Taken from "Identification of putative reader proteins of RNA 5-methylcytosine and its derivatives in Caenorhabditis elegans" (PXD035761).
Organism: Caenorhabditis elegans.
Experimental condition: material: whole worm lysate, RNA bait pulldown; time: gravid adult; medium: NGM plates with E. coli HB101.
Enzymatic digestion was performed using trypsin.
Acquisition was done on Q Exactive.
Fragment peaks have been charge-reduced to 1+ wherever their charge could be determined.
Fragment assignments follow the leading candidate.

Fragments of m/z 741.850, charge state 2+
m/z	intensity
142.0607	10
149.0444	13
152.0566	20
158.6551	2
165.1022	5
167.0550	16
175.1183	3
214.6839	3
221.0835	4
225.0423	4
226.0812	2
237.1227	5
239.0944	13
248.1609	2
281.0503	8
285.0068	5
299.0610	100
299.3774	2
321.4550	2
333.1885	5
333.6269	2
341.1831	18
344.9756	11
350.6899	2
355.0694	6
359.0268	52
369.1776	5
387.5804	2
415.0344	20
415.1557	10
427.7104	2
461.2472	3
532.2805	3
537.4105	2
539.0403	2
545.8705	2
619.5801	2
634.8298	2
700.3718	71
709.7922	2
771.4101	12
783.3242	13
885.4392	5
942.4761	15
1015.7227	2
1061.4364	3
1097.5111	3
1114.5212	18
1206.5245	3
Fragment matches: y1 at 175.1183, y3 at 333.1885, a4 at 341.1831, b4 at 369.1776, y4 at 461.2472, y5 at 532.2805, y7 at 700.3718, y8 at 771.4101, b9 at 783.3242, y9 at 885.4392, y10 at 942.4761, y12-NH3 at 1097.5111, y12 at 1114.5212
Ranked matches: {"(pyro)-QSAVGDGNAPAAQSAR": "high, 99%"}
Formula: C59H95N21O24; Theoretical neutral mass: 1481.6859 Da; Backbone bonds with an ion: 9 of 15; Protein's organism: Caenorhabditis elegans; Measured neutral mass: 1481.685 Da